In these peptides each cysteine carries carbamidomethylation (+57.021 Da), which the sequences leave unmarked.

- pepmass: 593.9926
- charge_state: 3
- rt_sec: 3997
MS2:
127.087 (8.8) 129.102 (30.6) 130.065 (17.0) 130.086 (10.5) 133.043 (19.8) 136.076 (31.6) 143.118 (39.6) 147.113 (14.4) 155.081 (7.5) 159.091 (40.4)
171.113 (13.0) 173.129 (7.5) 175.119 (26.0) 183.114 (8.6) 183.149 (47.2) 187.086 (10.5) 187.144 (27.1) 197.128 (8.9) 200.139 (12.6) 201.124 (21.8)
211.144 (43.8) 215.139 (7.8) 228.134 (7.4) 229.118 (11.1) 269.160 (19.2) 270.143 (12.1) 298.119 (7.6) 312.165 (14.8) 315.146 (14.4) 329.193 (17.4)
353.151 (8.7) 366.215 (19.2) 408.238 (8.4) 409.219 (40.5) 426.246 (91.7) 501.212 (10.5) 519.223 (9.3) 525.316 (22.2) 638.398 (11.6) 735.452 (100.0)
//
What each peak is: 175.119 (y1 +R), 329.193 (y3 +PG), 426.246 (y4 +P), 525.316 (y5 +V), 638.398 (y6 +L), 735.452 (y7 +P), 519.223 (b5), 312.165 (y3-NH3), 408.238 (y4-H2O), 409.219 (y4-NH3), 501.212 (b5-H2O), 127.087 (internal PG-CO), 155.081 (internal PG), 173.129 (internal SL-CO), 183.114 (internal SL-H2O), 183.149 (internal LP-CO), 197.128 (internal VP), 200.139 (internal QV-CO), 201.124 (internal SL), 211.144 (internal LP), 228.134 (internal QV), 315.146 (internal WQ), 133.043 (imm. C(cam)), 159.091 (imm. W)
Candidate sequences: {"TGCSLWQVLPLVPPGR": 0.90}
Elemental formula: C81H130N22O21S
Share of listed intensity explained: 68%
Measured neutral mass: 1778.956 Da
Order taken from the database: T1-L5, W6-L9, P14-G15

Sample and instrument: Proteolysis was carried out with trypsin. Fragmentation: HCD.